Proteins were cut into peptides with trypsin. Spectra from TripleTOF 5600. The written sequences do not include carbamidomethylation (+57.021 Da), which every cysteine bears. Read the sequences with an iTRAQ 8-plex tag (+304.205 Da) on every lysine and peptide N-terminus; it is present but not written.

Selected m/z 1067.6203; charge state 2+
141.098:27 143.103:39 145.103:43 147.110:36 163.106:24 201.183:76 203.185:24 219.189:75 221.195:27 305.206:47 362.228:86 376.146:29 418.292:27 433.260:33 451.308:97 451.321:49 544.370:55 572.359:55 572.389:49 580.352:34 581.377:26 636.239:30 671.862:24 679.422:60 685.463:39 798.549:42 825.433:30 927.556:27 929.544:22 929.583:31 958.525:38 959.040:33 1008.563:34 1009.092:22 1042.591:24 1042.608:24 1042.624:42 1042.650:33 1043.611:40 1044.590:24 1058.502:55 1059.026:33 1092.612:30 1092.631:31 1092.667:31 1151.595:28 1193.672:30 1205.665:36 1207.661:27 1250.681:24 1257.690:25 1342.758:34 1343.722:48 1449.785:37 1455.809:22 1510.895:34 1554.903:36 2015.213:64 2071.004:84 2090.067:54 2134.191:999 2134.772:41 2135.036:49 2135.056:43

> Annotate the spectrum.
451.321 → y(1) +K
580.352 → y(2) +E
679.422 → y(3) +V
929.583 → y(5) +HL
1092.631 → y(6) +Y
1207.661 → y(7) +D
1449.785 → y(9) +LE
362.228 → b(1) +G
685.463 → b(4) +PIL
798.549 → b(5) +L
1042.608 → b(7) +ED
1205.665 → b(8) +Y
671.862 → b(9)++ +H
1455.809 → b(10) +L
1554.903 → b(11) +V
544.370 → a(3)

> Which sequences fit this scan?
GPILLEDYHLVEK
Certainty: 0.99

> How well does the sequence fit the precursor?
Error in ppm: -1.6 (calculated m/z 1067.6220).

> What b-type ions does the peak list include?
b1, b4, b5, b7, b8, b9, b10 and b11.